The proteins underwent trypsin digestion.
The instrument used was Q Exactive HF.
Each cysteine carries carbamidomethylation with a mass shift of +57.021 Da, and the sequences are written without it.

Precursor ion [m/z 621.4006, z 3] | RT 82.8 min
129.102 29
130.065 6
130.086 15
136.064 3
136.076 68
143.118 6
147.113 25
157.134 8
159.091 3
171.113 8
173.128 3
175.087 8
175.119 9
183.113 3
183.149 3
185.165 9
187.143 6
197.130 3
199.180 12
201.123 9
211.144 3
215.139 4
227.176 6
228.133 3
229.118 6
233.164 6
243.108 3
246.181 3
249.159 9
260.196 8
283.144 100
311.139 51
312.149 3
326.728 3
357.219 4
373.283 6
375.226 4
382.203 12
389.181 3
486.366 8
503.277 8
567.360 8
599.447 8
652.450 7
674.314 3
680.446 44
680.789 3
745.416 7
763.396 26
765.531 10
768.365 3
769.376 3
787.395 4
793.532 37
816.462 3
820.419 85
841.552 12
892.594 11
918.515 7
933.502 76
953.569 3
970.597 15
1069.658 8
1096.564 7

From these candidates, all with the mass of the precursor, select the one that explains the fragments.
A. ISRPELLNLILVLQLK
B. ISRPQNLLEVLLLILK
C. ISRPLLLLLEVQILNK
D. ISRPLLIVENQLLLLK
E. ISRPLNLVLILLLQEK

Best fit: D
In terms of matched b and y ions, the counts are 4 for A, 8 for B, 7 for C, 15 for D and 4 for E.

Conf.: very strong
Fragment ions:
129.102 → y1-H2O
130.086 → y1-NH3
147.113 → y1
173.128 → a2
183.113 → b2-H2O
187.143 → y3(2+)
201.123 → b2
260.196 → y2
357.219 → b3
373.283 → y3
486.366 → y4
567.360 → b5
599.447 → y5
652.450 → a6
680.446 → b6
765.531 → a7
793.532 → b7
841.552 → y7
892.594 → b8
953.569 → y8-NH3
970.597 → y8
1069.658 → y9